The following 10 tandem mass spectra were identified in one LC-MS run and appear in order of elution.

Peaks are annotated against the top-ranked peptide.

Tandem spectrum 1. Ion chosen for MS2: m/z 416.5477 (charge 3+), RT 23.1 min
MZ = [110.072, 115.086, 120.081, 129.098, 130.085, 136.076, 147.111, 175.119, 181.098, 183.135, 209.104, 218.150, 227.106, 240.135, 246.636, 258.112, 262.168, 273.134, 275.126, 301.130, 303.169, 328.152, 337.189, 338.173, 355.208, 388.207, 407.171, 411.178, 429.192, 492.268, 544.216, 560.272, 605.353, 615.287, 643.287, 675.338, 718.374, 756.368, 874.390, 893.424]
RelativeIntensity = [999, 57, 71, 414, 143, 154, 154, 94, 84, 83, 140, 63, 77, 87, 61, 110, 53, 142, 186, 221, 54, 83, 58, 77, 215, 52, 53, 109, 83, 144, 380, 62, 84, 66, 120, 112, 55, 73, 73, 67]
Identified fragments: 110.072 is imm H | 130.085 is y1-17 | 136.076 is imm Y | 147.111 is y1 | 209.104 is int HA | 218.150 is y2 | 246.636 is y4^2 | 273.134 is a2 | 275.126 is int HH | 301.130 is b2 | 355.208 is y3 | 388.207 is int LHH | 411.178 is b3-18 | 429.192 is b3 | 492.268 is y4 | 544.216 is b4 | 605.353 is y5 | 615.287 is a5 | 643.287 is b5 | 756.368 is b6 | 893.424 is b7
Candidate: HYQDVLHHAK (prob. 0.99)

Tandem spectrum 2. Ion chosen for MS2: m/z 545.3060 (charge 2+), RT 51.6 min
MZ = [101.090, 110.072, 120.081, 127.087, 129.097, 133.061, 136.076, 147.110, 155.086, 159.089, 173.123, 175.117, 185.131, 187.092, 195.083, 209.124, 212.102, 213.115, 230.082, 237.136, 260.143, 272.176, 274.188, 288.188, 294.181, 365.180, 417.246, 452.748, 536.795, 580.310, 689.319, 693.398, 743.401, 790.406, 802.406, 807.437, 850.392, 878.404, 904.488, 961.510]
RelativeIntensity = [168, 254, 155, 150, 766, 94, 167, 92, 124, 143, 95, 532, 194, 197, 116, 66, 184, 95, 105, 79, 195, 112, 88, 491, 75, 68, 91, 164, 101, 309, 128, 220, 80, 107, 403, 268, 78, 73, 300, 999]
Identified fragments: 136.076 is imm Y | 175.117 is y1 | 212.102 is int PN | 417.246 is y3 | 452.748 is y7^2 | 536.795 is precursor-17^2 | 580.310 is y4 | 693.398 is y5 | 790.406 is y6-17 | 802.406 is b7 | 807.437 is y6 | 904.488 is y7 | 961.510 is y8
Candidate: KGPNIYELR (prob. 0.99)

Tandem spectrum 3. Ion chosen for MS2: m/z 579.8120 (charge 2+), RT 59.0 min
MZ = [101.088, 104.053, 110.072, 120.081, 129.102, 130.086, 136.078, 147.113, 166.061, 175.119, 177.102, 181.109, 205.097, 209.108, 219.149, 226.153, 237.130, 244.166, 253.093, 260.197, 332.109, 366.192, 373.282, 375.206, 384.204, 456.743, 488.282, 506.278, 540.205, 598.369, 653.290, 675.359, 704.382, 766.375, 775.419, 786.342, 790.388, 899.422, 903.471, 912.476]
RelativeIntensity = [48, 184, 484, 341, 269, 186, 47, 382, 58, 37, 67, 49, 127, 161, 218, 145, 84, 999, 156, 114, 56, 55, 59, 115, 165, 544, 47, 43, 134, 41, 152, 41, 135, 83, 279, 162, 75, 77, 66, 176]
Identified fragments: 110.072 is imm H | 120.081 is imm F | 129.102 is y1-18 | 130.086 is y1-17 | 147.113 is y1 | 219.149 is a2 | 260.197 is y2 | 332.109 is int SED | 366.192 is b3-18 | 373.282 is y3 | 384.204 is b3 | 456.743 is y8^2 | 506.278 is y9^2 | 704.382 is y6 | 775.419 is y7 | 786.342 is b7 | 899.422 is b8 | 912.476 is y8
Candidate: FVHASEDLLK (prob. 0.99)

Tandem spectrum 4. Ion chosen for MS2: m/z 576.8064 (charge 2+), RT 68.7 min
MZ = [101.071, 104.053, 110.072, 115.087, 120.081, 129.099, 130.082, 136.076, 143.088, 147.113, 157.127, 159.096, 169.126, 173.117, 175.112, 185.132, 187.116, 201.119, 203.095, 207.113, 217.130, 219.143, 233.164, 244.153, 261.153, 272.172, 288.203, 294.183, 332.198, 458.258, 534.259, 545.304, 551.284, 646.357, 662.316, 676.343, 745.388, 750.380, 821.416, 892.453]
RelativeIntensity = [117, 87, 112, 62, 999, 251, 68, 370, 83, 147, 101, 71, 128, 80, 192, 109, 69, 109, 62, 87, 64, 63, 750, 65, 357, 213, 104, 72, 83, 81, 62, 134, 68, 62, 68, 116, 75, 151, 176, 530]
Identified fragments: 101.071 is imm Q | 120.081 is imm F | 147.113 is y1 | 233.164 is a2 | 294.183 is y2 | 332.198 is b3 | 534.259 is y4-17 | 551.284 is y4 | 662.316 is y5-17 | 750.380 is y6 | 821.416 is y7 | 892.453 is y8
Candidate: FLAAAQQEFK (prob. 0.99)

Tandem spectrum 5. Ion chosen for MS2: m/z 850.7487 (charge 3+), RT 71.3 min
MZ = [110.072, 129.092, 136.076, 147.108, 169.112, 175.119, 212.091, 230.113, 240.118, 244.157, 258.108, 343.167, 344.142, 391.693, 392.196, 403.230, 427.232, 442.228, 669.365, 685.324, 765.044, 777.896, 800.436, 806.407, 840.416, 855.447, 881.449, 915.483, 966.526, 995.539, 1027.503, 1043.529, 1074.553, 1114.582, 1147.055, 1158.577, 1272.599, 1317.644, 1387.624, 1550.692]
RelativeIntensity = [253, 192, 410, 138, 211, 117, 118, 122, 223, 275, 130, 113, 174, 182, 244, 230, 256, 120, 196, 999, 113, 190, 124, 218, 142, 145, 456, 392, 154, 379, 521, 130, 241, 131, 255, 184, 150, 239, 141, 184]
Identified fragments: 230.113 is a2 | 258.108 is b2 | 669.365 is y6 | 765.044 is y22^3 | 777.896 is y14^2 | 806.407 is y15^2 | 881.449 is y8 | 1027.503 is y19^2 | 1147.055 is y22^2
Candidate: QEPAAPMDVGPPPERPPDPEAQPK (prob. 0.90)

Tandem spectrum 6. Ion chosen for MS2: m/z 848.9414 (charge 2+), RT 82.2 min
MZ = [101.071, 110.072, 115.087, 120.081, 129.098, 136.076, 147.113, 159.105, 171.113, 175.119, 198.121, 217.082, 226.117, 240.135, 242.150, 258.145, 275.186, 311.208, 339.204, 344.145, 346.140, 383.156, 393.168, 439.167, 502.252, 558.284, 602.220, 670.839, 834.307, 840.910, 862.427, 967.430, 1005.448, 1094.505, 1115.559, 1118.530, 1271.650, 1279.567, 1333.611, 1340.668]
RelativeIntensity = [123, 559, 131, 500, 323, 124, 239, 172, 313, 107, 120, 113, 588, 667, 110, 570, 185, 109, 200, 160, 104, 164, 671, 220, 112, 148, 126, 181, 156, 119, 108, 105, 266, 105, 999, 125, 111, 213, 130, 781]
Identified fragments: 101.071 is imm Q | 147.113 is y1 | 171.113 is b2 | 240.135 is b3-18 | 258.145 is b3 | 339.204 is b4-18 | 558.284 is y10^2 | 670.839 is y12^2 | 1115.559 is y10 | 1340.668 is y12
Candidate: VASVPQPEEALSDVQK (prob. 0.90)

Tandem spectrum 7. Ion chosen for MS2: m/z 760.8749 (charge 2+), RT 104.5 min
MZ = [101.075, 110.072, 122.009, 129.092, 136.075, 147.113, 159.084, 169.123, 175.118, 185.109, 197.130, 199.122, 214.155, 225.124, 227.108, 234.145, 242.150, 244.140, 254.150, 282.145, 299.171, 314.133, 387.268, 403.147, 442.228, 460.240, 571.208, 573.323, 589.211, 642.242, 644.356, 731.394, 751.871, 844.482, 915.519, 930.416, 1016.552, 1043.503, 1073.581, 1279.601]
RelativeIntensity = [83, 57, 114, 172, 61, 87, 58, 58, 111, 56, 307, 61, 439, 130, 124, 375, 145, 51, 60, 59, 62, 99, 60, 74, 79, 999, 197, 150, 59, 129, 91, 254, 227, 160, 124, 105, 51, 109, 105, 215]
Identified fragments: 147.113 is y1 | 214.155 is a2 | 225.124 is b2-17 | 234.145 is y2 | 242.150 is b2 | 282.145 is b3-17 | 299.171 is b3 | 314.133 is int PES | 442.228 is y4-18 | 460.240 is y4 | 573.323 is y5 | 589.211 is b6-17 | 644.356 is y6 | 731.394 is y7 | 751.871 is precursor-18^2 | 844.482 is y8 | 915.519 is y9 | 930.416 is b10-18 | 1043.503 is b11-18 | 1073.581 is y11 | 1279.601 is y13
Candidate: QLGC[Methylthio]GTALSALPESK (prob. 0.99)

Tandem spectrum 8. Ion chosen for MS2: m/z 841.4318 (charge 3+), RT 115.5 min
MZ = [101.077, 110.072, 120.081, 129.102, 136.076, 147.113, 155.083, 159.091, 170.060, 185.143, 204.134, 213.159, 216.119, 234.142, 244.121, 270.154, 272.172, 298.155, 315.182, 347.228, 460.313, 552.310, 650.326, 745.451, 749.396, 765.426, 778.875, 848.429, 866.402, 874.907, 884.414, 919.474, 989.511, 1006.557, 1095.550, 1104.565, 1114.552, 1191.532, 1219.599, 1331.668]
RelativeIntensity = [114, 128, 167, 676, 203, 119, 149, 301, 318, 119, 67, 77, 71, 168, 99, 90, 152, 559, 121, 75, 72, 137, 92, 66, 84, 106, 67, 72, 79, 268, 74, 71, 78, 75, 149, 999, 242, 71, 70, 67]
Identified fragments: 110.072 is imm H | 129.102 is y1-18 | 147.113 is y1 | 155.083 is int PG | 159.091 is imm W | 234.142 is y2 | 298.155 is b2-17 | 315.182 is b2 | 347.228 is y3 | 460.313 is y4 | 745.451 is y7 | 848.429 is y15^2 | 989.511 is y9 | 1095.550 is y21-18^2 | 1104.565 is y21^2 | 1331.668 is y12
Candidate: WKPGSLGTHVQNLDEDGLDLLSK (prob. 0.90)

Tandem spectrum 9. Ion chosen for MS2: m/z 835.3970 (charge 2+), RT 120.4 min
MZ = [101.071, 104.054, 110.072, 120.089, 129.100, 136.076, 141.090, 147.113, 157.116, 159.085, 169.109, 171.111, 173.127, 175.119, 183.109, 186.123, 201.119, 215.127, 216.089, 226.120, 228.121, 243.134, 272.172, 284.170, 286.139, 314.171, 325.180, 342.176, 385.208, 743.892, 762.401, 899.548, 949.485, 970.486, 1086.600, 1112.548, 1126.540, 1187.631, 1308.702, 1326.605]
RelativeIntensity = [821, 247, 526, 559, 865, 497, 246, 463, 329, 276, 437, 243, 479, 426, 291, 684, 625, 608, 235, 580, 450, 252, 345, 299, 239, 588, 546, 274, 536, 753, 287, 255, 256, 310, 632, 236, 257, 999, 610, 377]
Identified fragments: 104.054 is imm M | 136.076 is imm Y | 175.119 is y1 | 243.134 is b2 | 272.172 is y2 | 314.171 is b3 | 949.485 is y9 | 1112.548 is y10
Candidate: EIADEYGGVMVSFPR (prob. 0.90)

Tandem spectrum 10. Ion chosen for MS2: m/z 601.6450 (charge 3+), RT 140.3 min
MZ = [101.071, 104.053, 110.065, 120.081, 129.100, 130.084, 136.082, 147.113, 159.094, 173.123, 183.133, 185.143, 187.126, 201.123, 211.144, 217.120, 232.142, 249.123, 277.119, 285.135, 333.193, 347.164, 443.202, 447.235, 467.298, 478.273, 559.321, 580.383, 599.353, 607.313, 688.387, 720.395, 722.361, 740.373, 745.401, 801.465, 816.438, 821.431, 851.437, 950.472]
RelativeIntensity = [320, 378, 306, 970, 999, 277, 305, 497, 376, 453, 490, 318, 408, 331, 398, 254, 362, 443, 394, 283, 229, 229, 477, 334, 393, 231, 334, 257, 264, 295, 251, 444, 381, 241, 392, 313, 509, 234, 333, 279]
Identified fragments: 120.081 is imm F | 129.100 is y1-18 | 130.084 is y1-17 | 147.113 is y1 | 159.094 is imm W | 285.135 is b2 | 333.193 is y2 | 443.202 is b4 | 447.235 is y3 | 722.361 is b7-18 | 740.373 is b7 | 821.431 is y6 | 950.472 is y7
Candidate: FHGTPVTIENFLNWK (prob. 0.99)

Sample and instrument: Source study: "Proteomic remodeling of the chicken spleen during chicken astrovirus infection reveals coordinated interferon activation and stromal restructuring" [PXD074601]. The sample was prepared from Gallus gallus. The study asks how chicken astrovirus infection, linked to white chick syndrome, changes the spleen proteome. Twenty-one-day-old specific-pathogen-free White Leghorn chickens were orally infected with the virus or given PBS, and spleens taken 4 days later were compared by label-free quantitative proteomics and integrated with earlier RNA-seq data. Sample details: strain: specific-pathogen-free White Leghorn; material: spleen; time: 4 days post-infection. Digestion: trypsin. Instrument = Q Exactive.